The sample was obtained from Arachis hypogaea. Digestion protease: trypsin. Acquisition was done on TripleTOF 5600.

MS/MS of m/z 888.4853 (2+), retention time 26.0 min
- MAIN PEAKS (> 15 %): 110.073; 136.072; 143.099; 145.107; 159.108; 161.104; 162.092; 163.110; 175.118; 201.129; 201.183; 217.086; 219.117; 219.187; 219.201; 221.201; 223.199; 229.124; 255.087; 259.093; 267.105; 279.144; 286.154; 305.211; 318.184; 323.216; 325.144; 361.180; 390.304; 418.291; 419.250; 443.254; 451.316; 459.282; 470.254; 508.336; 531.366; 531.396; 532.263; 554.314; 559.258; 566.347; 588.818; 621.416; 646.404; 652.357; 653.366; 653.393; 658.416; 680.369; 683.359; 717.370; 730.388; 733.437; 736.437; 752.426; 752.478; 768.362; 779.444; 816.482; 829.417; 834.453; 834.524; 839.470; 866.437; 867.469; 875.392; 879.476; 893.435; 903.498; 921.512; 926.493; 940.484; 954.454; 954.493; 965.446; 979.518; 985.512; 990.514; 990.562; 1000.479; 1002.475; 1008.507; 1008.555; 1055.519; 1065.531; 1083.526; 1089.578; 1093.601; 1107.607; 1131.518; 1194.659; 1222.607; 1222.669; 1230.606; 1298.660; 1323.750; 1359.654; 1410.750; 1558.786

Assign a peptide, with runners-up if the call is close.
AFVVHELEDDLGK[iTRAQ8plex]
Chance of being right: 0.99

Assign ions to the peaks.
110.073 (Imm-H), 219.117 (b2), 318.184 (b3), 451.316 (y1), 508.336 (y2), 554.314 (b5), 621.416 (y3), 680.369 (y9 2+), 683.359 (b6), 736.437 (y4), 779.444 (y11 2+), 834.453 (y5-NH3), 879.476 (precursor-H2O 2+), 1093.601 (y7), 1222.669 (y8)

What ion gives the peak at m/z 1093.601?
m/z: 1093.601 | Ion: y7 | Description: the last 7 residues (LEDDLGK), charge 1+